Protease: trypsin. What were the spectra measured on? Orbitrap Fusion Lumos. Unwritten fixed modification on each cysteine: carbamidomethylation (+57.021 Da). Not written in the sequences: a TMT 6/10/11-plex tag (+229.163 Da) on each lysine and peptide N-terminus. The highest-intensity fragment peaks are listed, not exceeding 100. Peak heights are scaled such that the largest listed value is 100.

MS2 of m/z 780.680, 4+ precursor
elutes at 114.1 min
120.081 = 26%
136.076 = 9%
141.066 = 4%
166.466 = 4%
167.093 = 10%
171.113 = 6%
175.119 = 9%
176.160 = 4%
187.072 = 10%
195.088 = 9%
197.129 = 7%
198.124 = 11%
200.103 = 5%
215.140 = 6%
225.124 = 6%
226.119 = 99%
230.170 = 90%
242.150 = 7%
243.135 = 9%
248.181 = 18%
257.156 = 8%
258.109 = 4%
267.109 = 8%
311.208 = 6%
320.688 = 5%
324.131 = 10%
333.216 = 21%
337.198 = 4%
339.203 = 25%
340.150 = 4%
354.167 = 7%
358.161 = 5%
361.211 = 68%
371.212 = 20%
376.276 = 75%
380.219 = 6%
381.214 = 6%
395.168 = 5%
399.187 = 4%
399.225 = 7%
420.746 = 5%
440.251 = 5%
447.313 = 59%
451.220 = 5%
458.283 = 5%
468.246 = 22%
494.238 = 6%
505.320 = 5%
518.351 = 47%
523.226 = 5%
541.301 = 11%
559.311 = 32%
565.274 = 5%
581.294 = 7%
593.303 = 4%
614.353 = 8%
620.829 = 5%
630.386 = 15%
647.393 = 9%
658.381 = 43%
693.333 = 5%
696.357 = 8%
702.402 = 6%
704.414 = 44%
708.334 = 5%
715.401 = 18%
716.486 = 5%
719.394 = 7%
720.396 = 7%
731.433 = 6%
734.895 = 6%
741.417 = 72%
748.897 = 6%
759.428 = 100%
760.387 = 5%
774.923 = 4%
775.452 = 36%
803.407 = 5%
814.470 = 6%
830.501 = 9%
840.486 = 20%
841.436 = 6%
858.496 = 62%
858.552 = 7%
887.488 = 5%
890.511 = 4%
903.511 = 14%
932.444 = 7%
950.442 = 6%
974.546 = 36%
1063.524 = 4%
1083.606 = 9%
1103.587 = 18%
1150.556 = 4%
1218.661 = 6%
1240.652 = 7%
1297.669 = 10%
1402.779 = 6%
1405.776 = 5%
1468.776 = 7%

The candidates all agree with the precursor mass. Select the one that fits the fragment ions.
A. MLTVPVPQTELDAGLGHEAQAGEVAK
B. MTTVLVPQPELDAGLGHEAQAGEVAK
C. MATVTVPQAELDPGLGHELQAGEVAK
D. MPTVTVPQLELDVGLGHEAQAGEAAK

D.

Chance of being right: 99%
Assigned peaks: 376.276 y1 +K, 447.313 y2 +A, 518.351 y3 +A, 647.393 y4 +E, 704.414 y5 +G, 775.452 y6 +A, 903.511 y7 +Q, 974.546 y8 +A, 1103.587 y9 +E, 1240.652 y10 +H, 620.829 y10²⁺, 1297.669 y11 +G, 841.436 y15²⁺, 361.211 b1 +M, 559.311 b3 +PT, 658.381 b4 +V, 759.428 b5 +T, 858.496 b6 +V, 1083.606 b8 +PQ, 774.923 y14-H2O²⁺, 440.251 b2-H2O, 541.301 b3-H2O, 741.417 b5-H2O, 840.486 b6-H2O, 333.216 a1, 630.386 a4, 731.433 a5, 830.501 a6, 167.093 internal GH-CO, 171.113 internal GL, 187.072 internal GE, 195.088 internal GH, 197.129 internal VP, 198.124 internal PQ-CO, 200.103 internal AQ, 215.140 internal LE-CO, 225.124 internal LE-H2O, 226.119 internal PQ, 242.150 internal QL, 243.135 internal LE, 258.109 internal AGE, 267.109 internal HE, 324.131 internal GHE, 339.203 internal PQL, 340.150 internal ELD-H2O, 358.161 internal ELD, 395.168 internal GHEA, 399.225 internal PTVT, 468.246 internal PQLE, 696.357 internal PQLELD, 230.170 intact tag